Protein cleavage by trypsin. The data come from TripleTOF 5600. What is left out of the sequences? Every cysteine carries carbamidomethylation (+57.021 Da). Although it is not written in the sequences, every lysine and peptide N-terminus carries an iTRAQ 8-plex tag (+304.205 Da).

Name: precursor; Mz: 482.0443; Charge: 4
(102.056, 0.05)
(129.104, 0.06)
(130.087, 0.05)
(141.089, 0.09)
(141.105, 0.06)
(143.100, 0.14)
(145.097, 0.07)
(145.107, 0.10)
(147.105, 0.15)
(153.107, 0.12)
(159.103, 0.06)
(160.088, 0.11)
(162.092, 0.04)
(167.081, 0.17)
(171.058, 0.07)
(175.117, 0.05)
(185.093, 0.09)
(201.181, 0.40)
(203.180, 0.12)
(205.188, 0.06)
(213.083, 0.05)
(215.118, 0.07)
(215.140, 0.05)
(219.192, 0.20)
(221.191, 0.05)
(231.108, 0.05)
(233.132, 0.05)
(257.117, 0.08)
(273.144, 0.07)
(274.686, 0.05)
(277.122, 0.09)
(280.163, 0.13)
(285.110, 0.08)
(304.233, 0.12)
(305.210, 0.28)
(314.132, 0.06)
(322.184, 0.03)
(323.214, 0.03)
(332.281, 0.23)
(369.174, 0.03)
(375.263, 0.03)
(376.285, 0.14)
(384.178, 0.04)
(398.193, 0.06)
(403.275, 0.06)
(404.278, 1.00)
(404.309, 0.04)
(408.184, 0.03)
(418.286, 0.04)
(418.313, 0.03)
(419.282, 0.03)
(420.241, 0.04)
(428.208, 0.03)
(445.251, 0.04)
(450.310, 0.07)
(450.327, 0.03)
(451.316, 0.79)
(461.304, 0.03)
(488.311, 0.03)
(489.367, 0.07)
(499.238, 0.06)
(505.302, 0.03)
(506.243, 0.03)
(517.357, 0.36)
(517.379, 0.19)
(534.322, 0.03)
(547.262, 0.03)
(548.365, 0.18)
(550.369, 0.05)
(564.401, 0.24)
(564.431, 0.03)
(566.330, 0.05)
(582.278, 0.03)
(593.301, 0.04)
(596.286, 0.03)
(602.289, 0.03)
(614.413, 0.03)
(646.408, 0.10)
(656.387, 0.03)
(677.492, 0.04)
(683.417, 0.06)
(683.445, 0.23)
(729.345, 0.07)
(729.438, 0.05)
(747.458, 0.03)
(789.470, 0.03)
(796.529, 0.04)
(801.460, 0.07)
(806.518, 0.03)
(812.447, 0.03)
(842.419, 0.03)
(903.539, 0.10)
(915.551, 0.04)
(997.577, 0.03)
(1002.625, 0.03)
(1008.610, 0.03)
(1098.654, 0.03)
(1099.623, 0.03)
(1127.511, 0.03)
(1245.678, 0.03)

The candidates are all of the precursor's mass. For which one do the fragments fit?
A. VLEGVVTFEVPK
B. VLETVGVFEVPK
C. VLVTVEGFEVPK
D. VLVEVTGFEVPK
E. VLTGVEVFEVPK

Option B. Matched b and y ions stand at 7 for A, 9 for B, 6 for C, 6 for D and 7 for E.

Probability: 99%
What each peak is:
m/z 404.278: b1
m/z 451.316: y1
m/z 517.357: b2
m/z 305.210: whole tag
m/z 548.365: y2
m/z 376.285: a1
m/z 903.539: b6
m/z 646.408: b3
m/z 489.367: a2
m/z 274.686: y2++
m/z 729.438: b4-H2O
m/z 747.458: b4
m/z 1002.625: b7